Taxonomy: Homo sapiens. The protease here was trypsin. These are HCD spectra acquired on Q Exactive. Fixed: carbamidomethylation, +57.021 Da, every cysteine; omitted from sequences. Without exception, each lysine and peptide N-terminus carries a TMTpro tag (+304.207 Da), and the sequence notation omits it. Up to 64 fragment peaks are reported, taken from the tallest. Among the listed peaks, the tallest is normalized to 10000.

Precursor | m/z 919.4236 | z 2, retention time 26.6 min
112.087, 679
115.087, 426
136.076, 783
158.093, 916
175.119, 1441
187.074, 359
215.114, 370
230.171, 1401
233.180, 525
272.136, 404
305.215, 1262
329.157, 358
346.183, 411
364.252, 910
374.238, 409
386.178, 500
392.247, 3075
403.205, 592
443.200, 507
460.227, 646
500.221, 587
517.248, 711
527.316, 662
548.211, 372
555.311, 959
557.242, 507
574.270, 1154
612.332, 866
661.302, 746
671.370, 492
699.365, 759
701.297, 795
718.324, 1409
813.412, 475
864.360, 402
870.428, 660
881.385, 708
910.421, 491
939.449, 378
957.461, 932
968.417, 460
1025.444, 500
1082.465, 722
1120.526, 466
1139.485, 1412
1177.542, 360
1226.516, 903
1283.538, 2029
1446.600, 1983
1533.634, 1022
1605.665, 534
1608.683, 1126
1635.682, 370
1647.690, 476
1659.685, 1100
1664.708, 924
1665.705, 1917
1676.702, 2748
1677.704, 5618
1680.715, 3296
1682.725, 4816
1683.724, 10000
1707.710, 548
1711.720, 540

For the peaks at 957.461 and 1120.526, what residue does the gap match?
Subtraction gives 163.065, which matches the residue mass of tyrosine (Y) (163.063).

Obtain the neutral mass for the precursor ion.
Mass (neutral) 1836.833 Da, computed as (m/z − 1.00728) × 2.

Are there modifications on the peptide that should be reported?
None.

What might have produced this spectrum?
SYGSGGGSYGSGGGGGGGR - 99%

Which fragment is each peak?
112.087,immonium R-NH3
136.076,immonium Y
158.093,y1-NH3+
175.119,y1+
215.114,y2-NH3+
272.136,y3-NH3+
305.215,tag ion
329.157,y4-NH3+
346.183,y4+
364.252,a1+
386.178,y5-NH3+
392.247,b1+
403.205,y5+
443.200,y6-NH3+
460.227,y6+
500.221,y7-NH3+
517.248,y7+
527.316,a2+
555.311,b2+
557.242,y8-NH3+
574.270,y8+
612.332,b3+
661.302,y9+
671.370,a4+
699.365,b4+
701.297,y10-NH3+
718.324,y10+
813.412,b6+
864.360,y11-NH3+
870.428,b7+
881.385,y11+
910.421,prec-H2O++
939.449,b8-H2O+
957.461,b8+
968.417,y12+
1025.444,y13+
1082.465,y14+
1120.526,b9+
1139.485,y15+
1177.542,b10+
1226.516,y16+
1283.538,y17+
1446.600,y18+

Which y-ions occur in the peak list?
y1, y4, y5, y6, y7, y8, y9, y10, y11, y12, y13, y14, y15, y16, y17 and y18.

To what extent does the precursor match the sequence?
The theoretical m/z is 919.4229, which gives an error of +0.8 ppm.

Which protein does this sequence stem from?
Keratin, type II cytoskeletal 1 (KRT1, P04264), residues 531 to 549.

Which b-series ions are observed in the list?
b1, b2, b3, b4, b6, b7, b8, b9 and b10.